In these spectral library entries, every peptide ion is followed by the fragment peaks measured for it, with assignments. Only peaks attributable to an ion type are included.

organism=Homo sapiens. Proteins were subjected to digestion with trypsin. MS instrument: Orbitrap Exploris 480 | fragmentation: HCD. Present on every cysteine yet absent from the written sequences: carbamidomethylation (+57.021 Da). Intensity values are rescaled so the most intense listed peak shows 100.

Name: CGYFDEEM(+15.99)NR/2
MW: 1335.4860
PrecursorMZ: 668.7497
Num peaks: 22
120.081 22 Imm-F
133.043 37 a1
136.076 64 Imm-Y
175.119 22 y1
190.065 17 a2
218.060 99 b2
289.163 8 y2
353.128 26 a3
381.123 100 b3
436.200 9 y3
501.240 10 y4-CH4SO
565.240 18 y4
630.283 21 y5-CH4SO
694.284 32 y5
745.314 39 y6-CH4SO
809.310 79 y6
892.379 66 y7-CH4SO
956.378 86 y7
1055.449 21 y8-CH4SO
1112.470 11 y9-CH4SO
1119.438 20 y8
1176.461 13 y9
Confidence: very high

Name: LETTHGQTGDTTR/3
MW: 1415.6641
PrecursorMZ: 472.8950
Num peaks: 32
110.071 39 Imm-H
175.121 13 y1
195.088 9 int. HG
203.104 4 int. TT
215.139 77 a2
239.115 7 int. TH
243.135 27 b2
259.139 3 y2-NH3
276.169 4 y2
278.126 4 int. THG-H2O
296.135 5 int. THG
322.153 7 int. TTH-H2O
340.163 10 int. TTH
377.215 28 y3
397.185 4 int. TTHG
463.227 4 b9 2+
477.724 6 y9-H2O 2+
486.729 100 y9 2+
492.245 10 y4
528.249 6 y10-H2O 2+
537.254 19 y10 2+
549.265 25 y5
578.774 8 y11-H2O 2+
587.776 76 y11 2+
643.292 52 y12-H2O 2+
650.313 33 y6
652.298 63 y12 2+
778.370 18 y7
817.380 4 y8-H2O
818.370 7 y8-NH3
835.392 87 y8
972.446 16 y9
Confidence: very high